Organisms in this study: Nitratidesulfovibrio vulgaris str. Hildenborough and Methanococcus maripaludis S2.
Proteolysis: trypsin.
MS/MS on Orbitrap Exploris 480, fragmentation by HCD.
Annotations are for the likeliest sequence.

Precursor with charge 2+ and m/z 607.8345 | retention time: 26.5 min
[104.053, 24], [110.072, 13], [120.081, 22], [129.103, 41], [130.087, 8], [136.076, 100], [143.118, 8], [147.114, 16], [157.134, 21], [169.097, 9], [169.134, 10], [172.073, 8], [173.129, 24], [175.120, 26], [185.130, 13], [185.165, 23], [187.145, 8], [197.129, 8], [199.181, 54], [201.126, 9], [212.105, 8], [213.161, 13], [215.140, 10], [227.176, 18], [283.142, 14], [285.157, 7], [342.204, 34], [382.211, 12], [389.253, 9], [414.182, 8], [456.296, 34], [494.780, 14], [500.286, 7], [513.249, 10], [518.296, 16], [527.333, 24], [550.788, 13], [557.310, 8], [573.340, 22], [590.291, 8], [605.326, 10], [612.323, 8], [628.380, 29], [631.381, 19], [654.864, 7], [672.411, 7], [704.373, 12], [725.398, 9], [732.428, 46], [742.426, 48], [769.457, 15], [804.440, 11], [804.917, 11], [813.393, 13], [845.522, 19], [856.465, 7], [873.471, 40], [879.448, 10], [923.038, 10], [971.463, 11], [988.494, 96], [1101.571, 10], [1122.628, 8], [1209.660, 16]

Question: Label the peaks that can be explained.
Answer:
y1 +R: 175.120
y4 +PAI: 456.296
y5 +A: 527.333
y6 +T: 628.380
y7 +N: 742.426
y8 +M: 873.471
y9 +D: 988.494
y10 +L: 1101.571
b2 +LL: 227.176
b3 +D: 342.204
y7-NH3: 725.398
y9-NH3: 971.463
a2: 199.181
immonium M: 104.053

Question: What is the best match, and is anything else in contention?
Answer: LLDMNTAPAIR
Est. probability: 99%
Also possible: none in contention